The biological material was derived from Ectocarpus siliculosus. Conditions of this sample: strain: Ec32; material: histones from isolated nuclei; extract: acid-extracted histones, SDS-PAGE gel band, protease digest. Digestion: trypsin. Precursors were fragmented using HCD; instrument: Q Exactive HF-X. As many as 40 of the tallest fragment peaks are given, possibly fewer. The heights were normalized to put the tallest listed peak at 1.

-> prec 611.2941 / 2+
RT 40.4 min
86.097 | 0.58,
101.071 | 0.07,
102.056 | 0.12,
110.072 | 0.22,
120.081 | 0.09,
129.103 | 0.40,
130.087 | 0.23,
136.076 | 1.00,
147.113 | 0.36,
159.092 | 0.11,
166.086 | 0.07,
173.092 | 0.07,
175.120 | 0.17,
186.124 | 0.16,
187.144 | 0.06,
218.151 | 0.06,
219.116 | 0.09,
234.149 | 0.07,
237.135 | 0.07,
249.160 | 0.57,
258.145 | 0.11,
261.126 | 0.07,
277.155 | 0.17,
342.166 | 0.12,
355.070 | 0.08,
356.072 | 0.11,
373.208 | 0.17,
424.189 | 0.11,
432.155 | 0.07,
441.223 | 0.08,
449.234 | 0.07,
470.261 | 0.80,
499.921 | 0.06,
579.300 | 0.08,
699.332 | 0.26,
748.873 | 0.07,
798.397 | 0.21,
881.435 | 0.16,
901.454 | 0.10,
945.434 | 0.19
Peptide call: YLM(ox)VSYNTSK
ID confidence: very strong, 99%
Not ruled out: n/a
PTMs: oxidation on M3
Formula: C54H84N12O18S
Mass error: -0.9 ppm
Bond coverage: 5 of 9
Taxon: Ectocarpus siliculosus
Neutral mass: 1220.574 Da
Order taken from the database: Y1-L2, S5-Y6, N7-S9
Peak identities:
86.097	Imm-L/I
129.103	y1-H2O
130.087	y1-NH3
136.076	Imm-Y
147.113	y1
249.160	a2
261.126	internal LM(ox)
277.155	b2
424.189	b3
449.234	y4
579.300	precursor-CH4SO 2+
699.332	y6
798.397	y7
881.435	y8-CH4SO
945.434	y8